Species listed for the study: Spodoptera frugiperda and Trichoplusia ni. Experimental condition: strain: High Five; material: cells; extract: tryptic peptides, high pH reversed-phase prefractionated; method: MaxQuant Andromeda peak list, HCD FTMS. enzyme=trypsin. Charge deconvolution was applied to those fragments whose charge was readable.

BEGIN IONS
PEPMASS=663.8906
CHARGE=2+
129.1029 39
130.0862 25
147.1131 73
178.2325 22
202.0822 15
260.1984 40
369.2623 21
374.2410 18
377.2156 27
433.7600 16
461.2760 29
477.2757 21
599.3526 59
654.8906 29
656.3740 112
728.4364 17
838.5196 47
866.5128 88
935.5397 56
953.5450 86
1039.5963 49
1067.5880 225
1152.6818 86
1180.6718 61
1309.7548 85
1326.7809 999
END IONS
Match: RVLTEGPLSNLK (confident)
Mods: none
Molecular formula: C58H103N17O18
Matched intensity: 95%
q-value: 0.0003
Peaks accounted for:
m/z 129.1029: y1-H2O
m/z 130.0862: y1-NH3
m/z 147.1131: y1
m/z 202.0822: SN internal
m/z 260.1984: y2
m/z 369.2623: b3
m/z 374.2410: y3
m/z 377.2156: b7²⁺
m/z 433.7600: b8²⁺
m/z 461.2760: y4
m/z 477.2757: b9²⁺
m/z 599.3526: b5
m/z 654.8906: prec-H2O²⁺
m/z 656.3740: b6
m/z 728.4364: y7
m/z 838.5196: a8
m/z 866.5128: b8
m/z 935.5397: b9-H2O
m/z 953.5450: b9
m/z 1039.5963: a10
m/z 1067.5880: b10
m/z 1152.6818: a11
m/z 1180.6718: b11
m/z 1326.7809: prec